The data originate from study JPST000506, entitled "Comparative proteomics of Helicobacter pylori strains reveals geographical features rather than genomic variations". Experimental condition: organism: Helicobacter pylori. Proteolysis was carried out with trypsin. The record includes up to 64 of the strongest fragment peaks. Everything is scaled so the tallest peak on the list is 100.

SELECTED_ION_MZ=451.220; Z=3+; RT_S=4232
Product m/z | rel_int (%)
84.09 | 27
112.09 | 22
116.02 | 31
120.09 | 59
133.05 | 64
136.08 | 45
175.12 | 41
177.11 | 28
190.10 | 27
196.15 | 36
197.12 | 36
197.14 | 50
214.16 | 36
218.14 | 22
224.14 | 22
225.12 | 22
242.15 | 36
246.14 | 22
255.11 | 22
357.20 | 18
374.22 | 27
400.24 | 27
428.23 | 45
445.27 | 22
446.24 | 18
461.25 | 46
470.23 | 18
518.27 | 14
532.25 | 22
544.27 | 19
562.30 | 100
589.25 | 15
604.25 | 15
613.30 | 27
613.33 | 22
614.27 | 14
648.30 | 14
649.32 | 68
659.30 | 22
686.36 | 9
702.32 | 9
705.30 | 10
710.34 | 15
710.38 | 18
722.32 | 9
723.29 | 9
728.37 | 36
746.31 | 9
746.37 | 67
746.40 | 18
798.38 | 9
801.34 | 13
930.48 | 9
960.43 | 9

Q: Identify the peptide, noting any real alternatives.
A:
- QIGFC[Carbamidomethyl]PSTSQAR (prob. 0.99)

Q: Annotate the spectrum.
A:
ion	m/z
a_2	214.16
b_2-NH3	225.12
b_2	242.15
b_4-H2O	428.23
b_4	446.24
y_4	461.25
y_5	562.30
b_5-NH3	589.25
y_6	649.32
y_7-H2O	728.37
y_7	746.37
b_9-H2O	960.43

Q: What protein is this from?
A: Tyrosine--tRNA ligase (tyrS, P56417, Helicobacter pylori), residues 349 to 360.

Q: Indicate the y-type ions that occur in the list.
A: y4, y5, y6 and y7.